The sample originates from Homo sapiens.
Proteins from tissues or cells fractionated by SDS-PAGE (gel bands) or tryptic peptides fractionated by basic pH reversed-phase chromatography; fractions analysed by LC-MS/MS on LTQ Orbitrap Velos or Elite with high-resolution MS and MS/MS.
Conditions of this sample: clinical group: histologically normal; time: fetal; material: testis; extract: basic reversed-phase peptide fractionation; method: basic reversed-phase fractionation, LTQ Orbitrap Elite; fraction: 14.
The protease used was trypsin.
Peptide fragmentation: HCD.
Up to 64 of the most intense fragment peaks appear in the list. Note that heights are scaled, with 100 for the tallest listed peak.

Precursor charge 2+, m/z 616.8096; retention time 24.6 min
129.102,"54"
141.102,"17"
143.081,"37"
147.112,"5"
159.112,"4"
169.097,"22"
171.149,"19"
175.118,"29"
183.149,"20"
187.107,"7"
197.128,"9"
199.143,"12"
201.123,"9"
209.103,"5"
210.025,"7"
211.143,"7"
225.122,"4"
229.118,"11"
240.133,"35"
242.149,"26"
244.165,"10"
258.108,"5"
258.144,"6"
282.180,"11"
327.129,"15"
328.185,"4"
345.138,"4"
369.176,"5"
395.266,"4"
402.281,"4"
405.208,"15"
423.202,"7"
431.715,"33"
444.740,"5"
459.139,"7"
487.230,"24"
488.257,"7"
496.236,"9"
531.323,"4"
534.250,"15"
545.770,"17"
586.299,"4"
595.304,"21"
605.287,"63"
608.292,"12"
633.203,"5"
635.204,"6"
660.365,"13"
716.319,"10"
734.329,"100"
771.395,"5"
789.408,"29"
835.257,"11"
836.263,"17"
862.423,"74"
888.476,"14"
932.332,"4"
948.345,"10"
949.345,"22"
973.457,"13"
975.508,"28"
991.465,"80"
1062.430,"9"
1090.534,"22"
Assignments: 175.118 is y1 | 405.208 is y3 | 534.250 is y4 | 605.287 is y5 | 734.329 is y6 | 862.423 is y7 | 431.715 is y7^2 | 991.465 is y8 | 496.236 is y8^2 | 1090.534 is y9 | 545.770 is y9^2 | 143.081 is b1 | 242.149 is b2 | 716.319 is y6-18 | 423.202 is y7-17^2 | 973.457 is y8-18 | 487.230 is y8-18^2 | 608.292 is precursor-17^2 | 201.123 is internal VE-28 | 229.118 is internal VE | 240.133 is internal EK-18 | 258.144 is internal EK
Shortlist:
* (carb)-VVEKEAETER, probability 99%
Chemical formula: C50H85N15O21
Precursor error: +0.2 ppm
Matched intensity: 57%
Stretches of unproven order: T8-E9